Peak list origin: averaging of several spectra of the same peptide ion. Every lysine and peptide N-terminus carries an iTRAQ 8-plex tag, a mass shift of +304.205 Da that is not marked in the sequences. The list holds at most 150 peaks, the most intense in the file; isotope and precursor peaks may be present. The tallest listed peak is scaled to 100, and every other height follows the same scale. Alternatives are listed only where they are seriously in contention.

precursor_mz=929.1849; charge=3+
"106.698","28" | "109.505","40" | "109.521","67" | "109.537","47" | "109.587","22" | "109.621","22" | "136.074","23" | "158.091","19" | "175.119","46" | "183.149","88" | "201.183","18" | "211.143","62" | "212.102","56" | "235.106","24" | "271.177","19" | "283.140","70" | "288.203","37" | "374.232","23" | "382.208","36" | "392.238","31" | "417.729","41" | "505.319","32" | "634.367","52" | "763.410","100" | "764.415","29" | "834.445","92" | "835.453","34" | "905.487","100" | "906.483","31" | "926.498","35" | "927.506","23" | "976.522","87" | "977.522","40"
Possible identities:
1. SLEEAAAPLVSFLLNPNAVQELR | probable, 90%
Monoisotopic mass: 2784.5328 Da; Matched intensity: 77%; Source protein: Eukaryotic translation initiation factor 3 subunit E (TIF3E1, Q9C5Z3); Organism: Arabidopsis thaliana; Residues the ladder does not order: P8-N15, P16-E21
Peak assignments:
y1 +R	175.119
y2 +L	288.203
y8	926.498
b1 +S	392.238
b2 +L	505.319
b3 +E	634.367
b4 +E	763.410
b5 +A	834.445
b6 +A	905.487
b7 +A	976.522
y1-17	158.091
y2-17	271.177
int(PL-28)	183.149
int(PL)	211.143
int(NP)	212.102
int(SF)	235.106
int(PNA)	283.140
int(PNAV)	382.208
b4 M+1	764.415
b5 M+1	835.453
b6 M+1	906.483
y8 M+1	927.506
b7 M+1	977.522

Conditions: Species sampled: Arabidopsis thaliana. Fragmentation method: HCD.